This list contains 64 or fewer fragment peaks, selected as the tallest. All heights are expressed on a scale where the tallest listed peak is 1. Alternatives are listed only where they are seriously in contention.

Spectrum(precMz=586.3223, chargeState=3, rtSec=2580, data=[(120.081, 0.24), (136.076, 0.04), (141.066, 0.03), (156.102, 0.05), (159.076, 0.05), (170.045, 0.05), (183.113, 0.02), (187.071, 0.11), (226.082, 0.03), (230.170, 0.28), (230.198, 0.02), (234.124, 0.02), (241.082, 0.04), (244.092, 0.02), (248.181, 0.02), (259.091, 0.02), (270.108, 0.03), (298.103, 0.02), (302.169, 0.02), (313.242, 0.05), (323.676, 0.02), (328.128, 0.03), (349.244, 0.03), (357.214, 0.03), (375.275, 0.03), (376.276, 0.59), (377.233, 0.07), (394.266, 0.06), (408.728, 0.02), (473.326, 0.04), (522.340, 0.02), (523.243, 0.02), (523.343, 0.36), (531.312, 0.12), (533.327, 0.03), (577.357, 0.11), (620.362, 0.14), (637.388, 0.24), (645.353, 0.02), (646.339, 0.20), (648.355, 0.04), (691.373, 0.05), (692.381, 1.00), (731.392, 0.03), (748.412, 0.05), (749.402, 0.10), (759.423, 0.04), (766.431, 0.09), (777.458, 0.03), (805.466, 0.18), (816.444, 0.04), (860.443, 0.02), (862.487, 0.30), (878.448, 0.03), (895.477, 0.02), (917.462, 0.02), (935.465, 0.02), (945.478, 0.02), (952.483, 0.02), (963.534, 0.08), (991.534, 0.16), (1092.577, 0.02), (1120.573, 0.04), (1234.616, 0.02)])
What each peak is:
376.276,y1 +K[TMT6plex]
523.343,y2 +F
637.388,y3 +N
766.431,y4 +E
895.477,y5 +E
577.357,b2 +[TMT6plex]-FK[Lactyl]
692.381,b3 +D
805.466,b4 +L
862.487,b5 +G
991.534,b6 +E
1120.573,b7 +E
1234.616,b8 +N
620.362,y3-NH3
748.412,y4-H2O
749.402,y4-NH3
878.448,y5-NH3
935.465,y6-NH3
349.244,a1
963.534,a6
1092.577,a7
159.076,int(GE-CO)
187.071,int(GE)
226.082,int(EN-H2O)
241.082,int(EE-H2O)
244.092,int(EN)
259.091,int(EE)
120.081,Imm-F
230.170,whole tag
Candidate peptides: {"[TMT6plex]-FK[Lactyl]DLGEENFK[TMT6plex]": 0.75}
Neutral mass: 1755.945 Da

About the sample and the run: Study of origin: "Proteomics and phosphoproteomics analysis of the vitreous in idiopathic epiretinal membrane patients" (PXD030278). The biological source of the sample is Homo sapiens. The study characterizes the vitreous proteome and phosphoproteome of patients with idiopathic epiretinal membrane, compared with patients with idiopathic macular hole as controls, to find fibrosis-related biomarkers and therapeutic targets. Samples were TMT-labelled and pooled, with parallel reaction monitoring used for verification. Experimental condition: material: vitreous humor. Enzymatic digestion was performed using trypsin. Spectra were recorded on Orbitrap Exploris 480 using HCD fragmentation.